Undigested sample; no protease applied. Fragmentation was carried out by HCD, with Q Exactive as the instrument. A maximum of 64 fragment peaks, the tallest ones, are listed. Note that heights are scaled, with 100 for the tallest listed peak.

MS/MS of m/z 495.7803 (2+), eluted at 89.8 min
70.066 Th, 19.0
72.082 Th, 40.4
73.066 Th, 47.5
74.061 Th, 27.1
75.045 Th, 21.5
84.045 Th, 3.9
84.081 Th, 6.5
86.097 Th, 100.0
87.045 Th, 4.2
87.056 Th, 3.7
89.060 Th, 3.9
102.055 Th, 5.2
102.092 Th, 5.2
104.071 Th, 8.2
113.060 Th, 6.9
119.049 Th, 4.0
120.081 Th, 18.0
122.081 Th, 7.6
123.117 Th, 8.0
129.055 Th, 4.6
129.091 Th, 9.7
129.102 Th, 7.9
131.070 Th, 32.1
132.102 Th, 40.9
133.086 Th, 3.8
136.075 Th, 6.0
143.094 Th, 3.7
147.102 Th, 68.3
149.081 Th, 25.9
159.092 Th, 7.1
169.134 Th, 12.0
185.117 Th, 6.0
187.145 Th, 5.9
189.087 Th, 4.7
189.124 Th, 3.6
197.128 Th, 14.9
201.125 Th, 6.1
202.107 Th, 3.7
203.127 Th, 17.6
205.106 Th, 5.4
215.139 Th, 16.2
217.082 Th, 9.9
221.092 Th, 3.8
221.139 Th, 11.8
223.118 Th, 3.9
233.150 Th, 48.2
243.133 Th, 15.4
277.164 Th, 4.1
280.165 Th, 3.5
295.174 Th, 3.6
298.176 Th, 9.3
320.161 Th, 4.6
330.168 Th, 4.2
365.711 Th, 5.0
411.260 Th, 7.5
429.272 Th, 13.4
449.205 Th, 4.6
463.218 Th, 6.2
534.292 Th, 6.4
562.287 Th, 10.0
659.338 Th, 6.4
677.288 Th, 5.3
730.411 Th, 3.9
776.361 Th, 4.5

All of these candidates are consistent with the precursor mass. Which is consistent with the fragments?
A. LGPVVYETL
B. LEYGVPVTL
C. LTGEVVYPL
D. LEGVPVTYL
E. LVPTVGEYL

Candidate B. The b and y ion matches total 2 for A, 7 for B, 2 for C, 2 for D and 2 for E.

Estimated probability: 99%
Peak annotations: 86.097 = immonium L/I; 233.150 = y(2); 132.102 = y(1); 72.082 = immonium V; 74.061 = immonium T; 70.066 = immonium P; 215.139 = a(2); 243.133 = b(2); 429.272 = y(4); 562.287 = b(5); 298.176 = PVT internal; 411.260 = y(4)-H2O; 534.292 = a(5); 659.338 = b(6); 463.218 = b(4); 136.075 = immonium Y; 102.055 = immonium E; 449.205 = EYGV internal; 320.161 = YGV internal; 730.411 = y(7)-H2O; 84.045 = immonium E-H2O; 280.165 = PVT-H2O internal